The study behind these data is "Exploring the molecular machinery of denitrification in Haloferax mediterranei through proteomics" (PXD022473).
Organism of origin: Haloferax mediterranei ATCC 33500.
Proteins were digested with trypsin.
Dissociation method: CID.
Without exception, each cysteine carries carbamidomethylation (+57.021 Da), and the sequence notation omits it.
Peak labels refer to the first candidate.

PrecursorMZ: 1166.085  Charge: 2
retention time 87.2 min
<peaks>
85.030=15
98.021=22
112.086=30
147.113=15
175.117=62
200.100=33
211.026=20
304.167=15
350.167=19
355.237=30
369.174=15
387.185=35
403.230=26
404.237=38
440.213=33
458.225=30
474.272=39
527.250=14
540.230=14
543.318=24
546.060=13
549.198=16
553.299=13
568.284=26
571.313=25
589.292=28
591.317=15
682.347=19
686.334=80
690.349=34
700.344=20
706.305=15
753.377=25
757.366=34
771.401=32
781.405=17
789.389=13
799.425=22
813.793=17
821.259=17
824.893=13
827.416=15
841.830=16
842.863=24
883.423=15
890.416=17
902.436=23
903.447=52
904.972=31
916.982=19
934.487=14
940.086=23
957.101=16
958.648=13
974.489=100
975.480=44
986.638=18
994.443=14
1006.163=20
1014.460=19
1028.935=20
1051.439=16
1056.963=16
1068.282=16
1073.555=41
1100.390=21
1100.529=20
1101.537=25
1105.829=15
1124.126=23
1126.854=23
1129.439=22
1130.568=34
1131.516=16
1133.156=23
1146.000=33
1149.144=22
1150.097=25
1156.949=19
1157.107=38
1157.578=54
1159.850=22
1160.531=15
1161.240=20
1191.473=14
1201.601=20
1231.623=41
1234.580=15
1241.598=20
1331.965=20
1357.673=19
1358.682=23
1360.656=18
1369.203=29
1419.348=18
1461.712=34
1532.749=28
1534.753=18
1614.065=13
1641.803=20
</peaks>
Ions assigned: 112.086 (imm R-NH3), 175.117 (y1), 304.167 (y2), 369.174 (b4-H2O), 387.185 (b4), 403.230 (y3), 440.213 (b5-H2O), 458.225 (b5), 474.272 (y4), 553.299 (b6-H2O), 571.313 (b6), 589.292 (y5), 686.334 (b7), 690.349 (y6), 771.401 (y7-H2O), 781.405 (b8-H2O), 799.425 (b8), 903.447 (y8), 974.489 (y9), 1073.555 (y10), 1100.529 (b11), 1101.537 (b11 13C), 1130.568 (y11), 1157.578 (p-NH3++), 1201.601 (b12), 1231.623 (y12), 1357.673 (b14), 1358.682 (b14 13C), 1360.656 (y13), 1461.712 (y14), 1532.749 (y15), 1641.803 (b17)
Top hit: AVSEAIDIATETGVANVTDAVER, probability 0.99
Modifications: none
Share of listed intensity explained: 44%
Taxon: Haloferax mediterranei
Precursor neutral mass: 2330.155 Da
Residues the ladder does not order: A1-E4, N16-V17